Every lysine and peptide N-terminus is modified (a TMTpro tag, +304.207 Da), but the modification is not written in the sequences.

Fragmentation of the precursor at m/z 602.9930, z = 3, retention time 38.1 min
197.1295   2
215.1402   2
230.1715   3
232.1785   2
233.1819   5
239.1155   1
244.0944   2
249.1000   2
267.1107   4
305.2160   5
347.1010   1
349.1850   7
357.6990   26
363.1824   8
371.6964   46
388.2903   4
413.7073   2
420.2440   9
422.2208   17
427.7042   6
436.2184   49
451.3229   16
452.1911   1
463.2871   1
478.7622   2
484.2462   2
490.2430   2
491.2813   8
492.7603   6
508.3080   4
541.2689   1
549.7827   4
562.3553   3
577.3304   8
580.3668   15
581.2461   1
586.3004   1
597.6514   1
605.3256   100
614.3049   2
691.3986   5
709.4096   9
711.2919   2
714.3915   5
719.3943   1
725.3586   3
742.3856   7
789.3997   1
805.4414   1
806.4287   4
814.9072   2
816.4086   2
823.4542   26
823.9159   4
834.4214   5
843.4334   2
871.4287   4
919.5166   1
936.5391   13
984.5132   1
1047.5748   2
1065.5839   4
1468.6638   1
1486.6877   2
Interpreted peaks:
- 451.3229: y1
- 580.3668: y2
- 709.4096: y3
- 823.4542: y4
- 936.5391: y5
- 1065.5839: y6
- 420.2440: b1
- 491.2813: b2
- 605.3256: b3
- 742.3856: b4
- 371.6964: b4²⁺
- 871.4287: b5
- 436.2184: b5²⁺
- 984.5132: b6
- 492.7603: b6²⁺
- 549.7827: b7²⁺
- 614.3049: b8²⁺
- 562.3553: y2-H2O
- 691.3986: y3-H2O
- 805.4414: y4-H2O
- 806.4287: y4-NH3
- 919.5166: y5-NH3
- 1047.5748: y6-H2O
- 725.3586: b4-NH3
- 363.1824: b4-NH3²⁺
- 427.7042: b5-NH3²⁺
- 484.2462: b6-NH3²⁺
- 541.2689: b7-NH3²⁺
- 463.2871: a2
- 577.3304: a3
- 714.3915: a4
- 843.4334: a5
- 239.1155: HE-CO internal
- 244.0944: NE internal
- 249.1000: HE-H2O internal
- 267.1107: HE internal
- 452.1911: ANHE internal
- 305.2160: cleaved tag
Peptide call: DANHEINEEK [confident]
Mods: only the fixed ones
Molecular formula: C64[13C]14H125N17[15N]4O27
Calculated mass: 1805.9405 Da
Error: +9.2 ppm
Explained intensity: 79%
Bonds covered: 9 of 9
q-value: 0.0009
Source protein: Kalirin (Kalrn, A2CG49)
Location: 1239-1248
Protein's organism: Mus musculus

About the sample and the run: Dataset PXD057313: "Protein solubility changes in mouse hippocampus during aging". The sample material stems from Mus musculus. The sample: run type: fraction series; material: hippocampus; fraction: 14. The digesting enzyme was trypsin. Note that the data were acquired on Orbitrap Exploris 480 with HCD fragmentation.